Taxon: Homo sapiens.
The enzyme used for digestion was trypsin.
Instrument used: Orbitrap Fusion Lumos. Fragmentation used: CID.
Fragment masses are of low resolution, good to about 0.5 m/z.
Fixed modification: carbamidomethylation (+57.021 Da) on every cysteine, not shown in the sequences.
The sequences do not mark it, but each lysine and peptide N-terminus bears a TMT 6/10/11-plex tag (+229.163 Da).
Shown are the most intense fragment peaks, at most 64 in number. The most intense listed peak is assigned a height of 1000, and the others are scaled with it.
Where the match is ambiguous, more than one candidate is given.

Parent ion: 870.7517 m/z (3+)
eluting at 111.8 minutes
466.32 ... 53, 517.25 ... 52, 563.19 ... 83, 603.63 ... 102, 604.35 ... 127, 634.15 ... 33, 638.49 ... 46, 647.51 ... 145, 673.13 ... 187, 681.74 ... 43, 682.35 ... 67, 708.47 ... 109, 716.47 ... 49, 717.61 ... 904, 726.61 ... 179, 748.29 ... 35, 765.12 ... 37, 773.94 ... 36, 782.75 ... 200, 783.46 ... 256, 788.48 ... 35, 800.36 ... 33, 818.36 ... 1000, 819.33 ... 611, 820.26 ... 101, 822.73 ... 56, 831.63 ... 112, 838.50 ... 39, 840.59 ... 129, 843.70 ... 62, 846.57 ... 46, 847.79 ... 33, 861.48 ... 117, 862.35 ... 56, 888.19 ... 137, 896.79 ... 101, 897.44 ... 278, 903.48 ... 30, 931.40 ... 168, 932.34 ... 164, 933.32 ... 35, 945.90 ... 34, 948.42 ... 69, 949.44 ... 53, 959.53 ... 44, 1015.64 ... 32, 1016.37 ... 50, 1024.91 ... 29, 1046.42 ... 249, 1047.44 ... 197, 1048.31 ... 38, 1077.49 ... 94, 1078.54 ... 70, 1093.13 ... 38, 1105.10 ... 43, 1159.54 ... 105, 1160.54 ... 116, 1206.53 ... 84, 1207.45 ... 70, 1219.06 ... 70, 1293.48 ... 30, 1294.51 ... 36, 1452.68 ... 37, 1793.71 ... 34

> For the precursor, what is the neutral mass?
2609.233 Da, found by subtracting 1.00728 from the m/z and multiplying the difference by 3.

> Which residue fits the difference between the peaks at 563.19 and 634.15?
Gap: 70.96 | Match: alanine (A) | Residue mass: 71.04

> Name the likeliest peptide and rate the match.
{"DATSGSLSEESSALDLPSACDIR": "99%"}

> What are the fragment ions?
y8^2 = 466.32; b3 = 517.25; y4 = 563.19; b4 = 604.35; y5 = 634.15; b11^2 = 647.51; b12-H2O^2 = 681.74; b13-H2O^2 = 717.61; b13^2 = 726.61; b6 = 748.29; b14-H2O^2 = 773.94; b14^2 = 782.75; y7-H2O = 800.36; y7 = 818.36; y7 M+1 = 819.33; b15-H2O^2 or y15^2 = 831.63; b15^2 = 840.59; b7 = 861.48; b7 M+1 = 862.35; b16-H2O^2 = 888.19; b16^2 = 896.79; y8 = 931.40; b8 = 948.42; b8 M+1 = 949.44; b19-H2O^2 = 1015.64; y9 = 1046.42; b9 = 1077.49; b9 M+1 = 1078.54; y10 = 1159.54; b10 = 1206.53; b10 M+1 = 1207.45; b11 = 1293.48